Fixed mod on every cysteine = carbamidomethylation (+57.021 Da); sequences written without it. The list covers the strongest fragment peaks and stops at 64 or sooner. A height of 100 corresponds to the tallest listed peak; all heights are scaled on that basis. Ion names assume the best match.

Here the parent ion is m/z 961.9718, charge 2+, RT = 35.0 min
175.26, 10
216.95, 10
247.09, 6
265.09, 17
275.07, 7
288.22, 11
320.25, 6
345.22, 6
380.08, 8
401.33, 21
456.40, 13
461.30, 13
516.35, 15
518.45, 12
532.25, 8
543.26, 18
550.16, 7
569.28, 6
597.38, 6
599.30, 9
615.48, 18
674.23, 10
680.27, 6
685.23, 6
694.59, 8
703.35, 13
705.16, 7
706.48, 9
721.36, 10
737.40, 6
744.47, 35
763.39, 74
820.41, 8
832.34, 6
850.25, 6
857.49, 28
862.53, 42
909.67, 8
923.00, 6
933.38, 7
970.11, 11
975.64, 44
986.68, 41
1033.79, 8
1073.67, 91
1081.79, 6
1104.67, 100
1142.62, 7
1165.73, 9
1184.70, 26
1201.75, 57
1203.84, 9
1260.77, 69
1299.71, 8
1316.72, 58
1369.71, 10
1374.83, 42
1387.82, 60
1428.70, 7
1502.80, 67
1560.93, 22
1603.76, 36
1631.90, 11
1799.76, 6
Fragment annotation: 175.26 y1, 288.22 y2, 401.33 y3, 516.35 y4, 615.48 y5, 744.47 y6, 857.49 y7, 986.68 y8, 1073.67 y9, 1201.75 y10, 1316.72 y11, 1387.82 y12, 694.59 y12++, 1502.80 y13, 1603.76 y14, 933.38 y16++, 320.25 b3, 597.38 y5-H2O, 1184.70 y10-NH3, 1299.71 y11-NH3, 1369.71 y12-H2O, 832.34 b8-H2O
Best match: GVYTDADQSEIEVDLIR (99%)
Modified residues: none
Elemental formula: C82H131N21O32
Calculated mass: 1921.9269 Da
Explained intensity: 47%
Measured neutral mass: 1921.929 Da
Order taken from the database: V2-Y3

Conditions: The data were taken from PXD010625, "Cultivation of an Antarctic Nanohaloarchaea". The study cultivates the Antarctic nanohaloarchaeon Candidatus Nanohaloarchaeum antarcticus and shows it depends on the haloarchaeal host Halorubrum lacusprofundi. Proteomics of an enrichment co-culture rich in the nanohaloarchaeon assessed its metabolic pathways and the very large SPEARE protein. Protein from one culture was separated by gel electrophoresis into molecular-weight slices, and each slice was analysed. Sample details: run type: fraction series; organism: Candidatus Nanohaloarchaeum antarcticus with Halorubrum lacusprofundi (enrichment co-culture); material: cells (whole cell protein extract); extract: SDS-PAGE gel slice, in-gel trypsin digest; fraction: gel slice below 52 kDa. The proteins were cleaved with trypsin. Data were collected on Orbitrap Fusion Lumos. Fragment m/z values are accurate only to about 0.5.